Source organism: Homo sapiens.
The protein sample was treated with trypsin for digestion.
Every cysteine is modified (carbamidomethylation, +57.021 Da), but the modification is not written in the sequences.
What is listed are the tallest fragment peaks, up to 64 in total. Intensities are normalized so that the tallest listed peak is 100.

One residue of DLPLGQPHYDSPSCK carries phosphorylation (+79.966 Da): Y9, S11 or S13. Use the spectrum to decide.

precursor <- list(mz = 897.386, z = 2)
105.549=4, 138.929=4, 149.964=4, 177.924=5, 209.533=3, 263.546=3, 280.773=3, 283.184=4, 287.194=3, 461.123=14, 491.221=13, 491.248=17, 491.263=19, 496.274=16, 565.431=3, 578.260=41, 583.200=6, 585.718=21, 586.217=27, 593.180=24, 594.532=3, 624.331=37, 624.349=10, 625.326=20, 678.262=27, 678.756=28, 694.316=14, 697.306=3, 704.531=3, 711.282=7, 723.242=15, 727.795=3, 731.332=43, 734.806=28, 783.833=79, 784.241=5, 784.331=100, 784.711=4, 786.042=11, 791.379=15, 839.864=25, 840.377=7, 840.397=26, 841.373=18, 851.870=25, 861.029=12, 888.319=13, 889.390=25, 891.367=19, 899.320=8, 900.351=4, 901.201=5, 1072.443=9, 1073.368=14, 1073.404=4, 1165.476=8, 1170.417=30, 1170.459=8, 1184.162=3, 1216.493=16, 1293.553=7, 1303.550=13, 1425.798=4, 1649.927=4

The modification is assigned to Y9: DLPLGQPHY[Phospho]DSPSCK. Modification at Y9 explains y5+ at 578.260 and b10+ at 1216.493; modification at S11 does not. There is a fit between y4+ at 491.221, y5+ at 578.260 and b10+ at 1216.493 and Y9, and none between y4+ at 491.221, y5+ at 578.260 and b10+ at 1216.493 and S13.

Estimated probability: 0.99
Labelled peaks: [(578.260, "y5+"), (624.331, "b6+"), (1170.417, "y9+"), (734.806, "y12++"), (586.217, "y9++ 13C"), (678.262, "y11++"), (839.864, "y14++"), (585.718, "y9++"), (1216.493, "b10+"), (496.274, "b5+"), (1073.368, "y8+"), (491.221, "y4+"), (1303.550, "b11+")]